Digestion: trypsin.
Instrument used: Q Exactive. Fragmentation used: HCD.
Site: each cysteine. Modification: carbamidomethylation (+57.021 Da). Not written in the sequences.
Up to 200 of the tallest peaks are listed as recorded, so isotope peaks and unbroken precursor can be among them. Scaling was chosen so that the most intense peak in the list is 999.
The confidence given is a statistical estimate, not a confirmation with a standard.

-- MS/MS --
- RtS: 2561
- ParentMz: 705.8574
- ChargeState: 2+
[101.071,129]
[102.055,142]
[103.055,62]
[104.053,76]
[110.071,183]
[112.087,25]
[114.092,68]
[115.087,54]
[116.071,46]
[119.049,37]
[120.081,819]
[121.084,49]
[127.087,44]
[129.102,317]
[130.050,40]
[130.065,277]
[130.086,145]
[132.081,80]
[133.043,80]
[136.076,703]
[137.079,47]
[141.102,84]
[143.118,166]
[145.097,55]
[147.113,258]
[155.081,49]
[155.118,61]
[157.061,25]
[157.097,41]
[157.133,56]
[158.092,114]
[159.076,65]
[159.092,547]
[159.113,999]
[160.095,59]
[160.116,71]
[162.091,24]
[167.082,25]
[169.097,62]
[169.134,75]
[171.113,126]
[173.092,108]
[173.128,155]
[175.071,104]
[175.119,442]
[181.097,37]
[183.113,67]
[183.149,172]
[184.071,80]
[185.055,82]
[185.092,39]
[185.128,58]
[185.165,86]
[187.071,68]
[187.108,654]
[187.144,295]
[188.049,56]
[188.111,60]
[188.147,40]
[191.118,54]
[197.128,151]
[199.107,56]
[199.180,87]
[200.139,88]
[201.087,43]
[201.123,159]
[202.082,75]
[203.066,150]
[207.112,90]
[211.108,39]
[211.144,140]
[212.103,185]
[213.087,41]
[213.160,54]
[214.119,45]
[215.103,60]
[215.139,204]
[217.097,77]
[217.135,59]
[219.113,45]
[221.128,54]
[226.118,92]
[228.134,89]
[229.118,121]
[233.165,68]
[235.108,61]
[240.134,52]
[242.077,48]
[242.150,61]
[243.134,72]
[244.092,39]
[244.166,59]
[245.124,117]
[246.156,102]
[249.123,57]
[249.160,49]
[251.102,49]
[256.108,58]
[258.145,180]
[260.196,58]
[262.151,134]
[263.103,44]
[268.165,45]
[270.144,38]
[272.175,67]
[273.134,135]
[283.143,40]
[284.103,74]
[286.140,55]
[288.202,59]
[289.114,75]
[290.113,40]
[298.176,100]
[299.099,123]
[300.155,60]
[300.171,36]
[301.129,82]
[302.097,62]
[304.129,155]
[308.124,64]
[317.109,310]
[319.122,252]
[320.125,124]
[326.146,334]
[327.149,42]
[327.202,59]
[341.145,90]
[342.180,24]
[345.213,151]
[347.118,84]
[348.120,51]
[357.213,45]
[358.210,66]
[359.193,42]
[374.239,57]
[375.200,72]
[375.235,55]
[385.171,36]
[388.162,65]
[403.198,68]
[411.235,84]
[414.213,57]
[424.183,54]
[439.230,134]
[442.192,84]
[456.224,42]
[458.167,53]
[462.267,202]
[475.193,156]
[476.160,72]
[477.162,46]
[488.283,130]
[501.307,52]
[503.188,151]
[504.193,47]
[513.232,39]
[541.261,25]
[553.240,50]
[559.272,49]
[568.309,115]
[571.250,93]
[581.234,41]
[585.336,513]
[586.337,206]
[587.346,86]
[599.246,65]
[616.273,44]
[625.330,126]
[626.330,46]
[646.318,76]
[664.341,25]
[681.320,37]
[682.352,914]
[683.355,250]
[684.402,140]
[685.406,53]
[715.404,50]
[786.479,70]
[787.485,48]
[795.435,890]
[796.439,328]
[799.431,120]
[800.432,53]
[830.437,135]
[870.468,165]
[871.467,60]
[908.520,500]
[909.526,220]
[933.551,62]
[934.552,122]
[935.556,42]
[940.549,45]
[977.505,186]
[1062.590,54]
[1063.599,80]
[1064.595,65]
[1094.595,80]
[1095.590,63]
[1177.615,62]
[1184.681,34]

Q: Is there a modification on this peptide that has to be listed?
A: No, nothing to report.

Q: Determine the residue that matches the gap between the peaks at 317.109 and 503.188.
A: With a residue mass of 186.079, tryptophan (W) matches the gap of 186.079.

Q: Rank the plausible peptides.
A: DSNWLLGYSISR - confident, 99%

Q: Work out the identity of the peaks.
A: y_1+ = 175.119 | y_2+ = 262.151 | y_3+ = 375.235 | y_4+ = 462.267 | y_5+ = 625.330 | y_6+ = 682.352 | y_7+ = 795.435 | y_8+ = 908.520 | y_9+ = 1094.595 | b_2+ = 203.066 | b_3+ = 317.109 | b_4+ = 503.188 | b_5+ = 616.273 | y_1-NH3+ = 158.092 | y_2-NH3+ = 245.124 | y_3-NH3+ = 358.210 | y_6-H2O+ = 664.341 | b_2-H2O+ = 185.055 | b_3-H2O+ = 299.099 | b_5-NH3+ = 599.246 | a_2+ = 175.071 | a_3+ = 289.114 | a_4+ = 475.193 | int. GYS-H2O = 290.113 | int. GYS = 308.124 | int. SNW = 388.162 | int. NWL = 414.213 | R-NH3 immonium = 112.087 | Y immonium = 136.076 | W immonium = 159.092 | Y immonium 13C = 137.079 | W immonium 13C = 160.095 | b_4+ 13C = 504.193 | y_5+ 13C = 626.330 | y_6+ 13C = 683.355 | y_7+ 13C = 796.439 | y_8+ 13C = 909.526 | y_9+ 13C = 1095.590

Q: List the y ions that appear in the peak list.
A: y1, y2, y3, y4, y5, y6, y7, y8 and y9.

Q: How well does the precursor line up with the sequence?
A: The expected m/z is 705.8542, making the error +4.5 ppm.